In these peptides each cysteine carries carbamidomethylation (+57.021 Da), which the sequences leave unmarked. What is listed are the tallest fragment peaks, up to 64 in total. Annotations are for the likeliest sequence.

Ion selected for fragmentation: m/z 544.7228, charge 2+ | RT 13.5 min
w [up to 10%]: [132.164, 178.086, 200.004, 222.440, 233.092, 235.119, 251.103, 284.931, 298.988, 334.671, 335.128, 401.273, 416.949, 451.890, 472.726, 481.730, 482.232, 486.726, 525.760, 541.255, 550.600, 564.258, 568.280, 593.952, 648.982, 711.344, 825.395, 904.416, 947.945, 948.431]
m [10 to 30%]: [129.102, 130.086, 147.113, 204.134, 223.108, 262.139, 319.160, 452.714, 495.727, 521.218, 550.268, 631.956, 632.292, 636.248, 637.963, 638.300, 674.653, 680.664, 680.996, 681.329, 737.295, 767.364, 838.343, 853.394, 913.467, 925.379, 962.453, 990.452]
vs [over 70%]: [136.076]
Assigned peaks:
ion	m/z
y1 +K	147.113
y2 +G	204.134
y3 +D	319.160
y5 +SD	521.218
y6 +D	636.248
y7 +T	737.295
y8 +T	838.343
y9 +S	925.379
b2 +YS	251.103
y1-H2O	129.102
y1-NH3	130.086
b2-H2O	233.092
a2	223.108
imm Y	136.076
Putative IDs:
* YSTTDSDDGK (confidence 99%)
Mods: none | Monoisotopic mass: 1087.4306 Da | Precursor mass error: +0.4 ppm | Explained intensity: 41% | Backbone bonds with an ion: 8 of 9 | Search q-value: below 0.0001 | Protein match: Ankyrin-1-like isoform X1 (LOC113497879, A0A7E5VYS0) | Protein positions: 1432-1441 | Order not fixed by the main ion series: S6-D7

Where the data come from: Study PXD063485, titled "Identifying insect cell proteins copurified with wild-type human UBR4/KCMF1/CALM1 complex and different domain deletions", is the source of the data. The biological material was derived from Trichoplusia ni. The sample: strain: High Five cells; material: purified recombinant human UBR4/KCMF1/CALM1 complex with copurified insect proteins; extract: HisTrap affinity and size-exclusion purification. enzyme=trypsin. Spectra were acquired by HCD fragmentation; the instrument was Orbitrap Exploris 480.